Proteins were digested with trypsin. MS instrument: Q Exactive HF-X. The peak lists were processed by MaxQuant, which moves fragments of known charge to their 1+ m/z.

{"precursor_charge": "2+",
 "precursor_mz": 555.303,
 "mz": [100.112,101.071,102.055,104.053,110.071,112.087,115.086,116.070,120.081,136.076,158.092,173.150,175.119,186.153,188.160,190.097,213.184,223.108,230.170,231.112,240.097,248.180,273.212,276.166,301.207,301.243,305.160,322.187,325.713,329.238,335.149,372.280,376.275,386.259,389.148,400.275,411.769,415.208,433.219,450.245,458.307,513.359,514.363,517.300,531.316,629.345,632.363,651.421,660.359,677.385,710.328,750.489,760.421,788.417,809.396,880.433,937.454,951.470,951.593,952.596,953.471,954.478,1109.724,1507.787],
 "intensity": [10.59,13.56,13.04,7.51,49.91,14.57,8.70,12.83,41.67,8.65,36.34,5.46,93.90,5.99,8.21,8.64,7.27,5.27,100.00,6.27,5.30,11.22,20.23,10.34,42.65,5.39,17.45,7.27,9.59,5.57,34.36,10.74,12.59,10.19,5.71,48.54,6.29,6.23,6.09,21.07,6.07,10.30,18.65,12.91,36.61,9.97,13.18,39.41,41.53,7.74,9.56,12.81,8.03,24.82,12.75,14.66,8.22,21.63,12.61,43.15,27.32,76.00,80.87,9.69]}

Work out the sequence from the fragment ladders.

For the precursor at m/z 555.303 in charge state 2+, the neutral mass is 1108.591 Da.

From the C-terminus, the y series, with water plus one proton (19.018) as its origin:
y1 175.119: +156.101 = R
y2 322.187: +147.068 = F
y3 450.245: +128.058 = Q
y5 710.328: +260.083 = tentatively E + M, order unknown
y6 809.396: +99.068 = V
Remaining mass between the last y ion and MH+: 300.20 = A with the terminal +229.16

b-ion ladder, read starting at the N-terminus, from a single proton (1.007):
b1 301.207: +300.200 = A with the terminal +229.16
b2 400.275: +99.068 = V
b3 531.316: +131.041 = M
b4 660.359: +129.043 = E
b5 788.417: +128.058 = Q
Step from the final b ion to the whole peptide (MH+ - H2O): 303.17 = tentatively F + R, order unknown

So the match is (+229.16)-AVMEQFR, and its mass works out to 1108.590 Da.

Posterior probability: 98%
Annotation: 101.071 -> imm Q, 102.055 -> imm E, 104.053 -> imm M, 112.087 -> imm R-NH3, 120.081 -> imm F, 158.092 -> y1-NH3, 175.119 -> y1, 230.170 -> intact tag, 273.212 -> a1, 301.207 -> b1, 305.160 -> y2-NH3, 322.187 -> y2, 372.280 -> a2, 389.148 -> internal MEQ, 400.275 -> b2, 433.219 -> y3-NH3, 450.245 -> y3, 531.316 -> b3, 632.363 -> a4, 660.359 -> b4, 710.328 -> y5, 760.421 -> a5, 788.417 -> b5, 809.396 -> y6